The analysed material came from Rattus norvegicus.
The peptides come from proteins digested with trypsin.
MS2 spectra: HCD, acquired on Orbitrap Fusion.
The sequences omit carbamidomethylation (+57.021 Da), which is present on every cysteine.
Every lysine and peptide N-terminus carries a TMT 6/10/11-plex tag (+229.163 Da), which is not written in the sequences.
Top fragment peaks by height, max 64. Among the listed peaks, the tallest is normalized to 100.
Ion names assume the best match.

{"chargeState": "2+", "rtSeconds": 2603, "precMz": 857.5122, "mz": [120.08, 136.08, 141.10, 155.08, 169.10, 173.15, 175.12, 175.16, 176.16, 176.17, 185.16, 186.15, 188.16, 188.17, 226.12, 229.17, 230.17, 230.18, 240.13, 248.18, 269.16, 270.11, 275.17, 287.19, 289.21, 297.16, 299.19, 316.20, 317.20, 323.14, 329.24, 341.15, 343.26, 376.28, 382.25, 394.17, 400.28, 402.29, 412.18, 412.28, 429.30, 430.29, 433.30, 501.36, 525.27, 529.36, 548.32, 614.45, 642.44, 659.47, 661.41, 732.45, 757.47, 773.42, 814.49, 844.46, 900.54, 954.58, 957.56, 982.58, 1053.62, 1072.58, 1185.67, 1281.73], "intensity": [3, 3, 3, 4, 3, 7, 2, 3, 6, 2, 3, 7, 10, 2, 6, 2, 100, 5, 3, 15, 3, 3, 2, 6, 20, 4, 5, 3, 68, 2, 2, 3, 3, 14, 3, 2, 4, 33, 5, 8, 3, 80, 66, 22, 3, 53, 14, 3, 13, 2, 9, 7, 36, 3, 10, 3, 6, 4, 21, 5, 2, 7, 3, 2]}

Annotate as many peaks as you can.
376.28 is y1, 433.30 is y2, 548.32 is y3, 661.41 is y4, 732.45 is y5, 900.54 is y7, 957.56 is y8, 1072.58 is y9, 1185.67 is y10, 317.20 is b1, 430.29 is b2, 529.36 is b3, 642.44 is b4, 757.47 is b5, 814.49 is b6, 982.58 is b8, 1053.62 is b9, 1281.73 is b11, 412.28 is b2-H2O, 289.21 is a1, 402.29 is a2, 501.36 is a3, 614.45 is a4, 954.58 is a8, 141.10 is PA-CO internal, 155.08 is GP internal, 169.10 is PA internal, 226.12 is GPA internal, 240.13 is PAA internal, 270.11 is DGP internal, 297.16 is GPAA internal, 341.15 is DGPA internal, 525.27 is PAALDG internal, 230.17 is cleaved tag

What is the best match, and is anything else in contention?
- SLVLDGPAALDGK (confidence 99%)

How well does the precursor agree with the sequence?
Theory gives m/z 857.5112; the error is then +1.2 ppm.

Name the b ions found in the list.
b1, b2, b3, b4, b5, b6, b8, b9 and b11.

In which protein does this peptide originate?
Membrane-associated guanylate kinase, WW and PDZ domain-containing protein 1 (Magi1, Q4L1J4), residues 499 to 511; the same sequence is also encoded elsewhere (other genes: 1).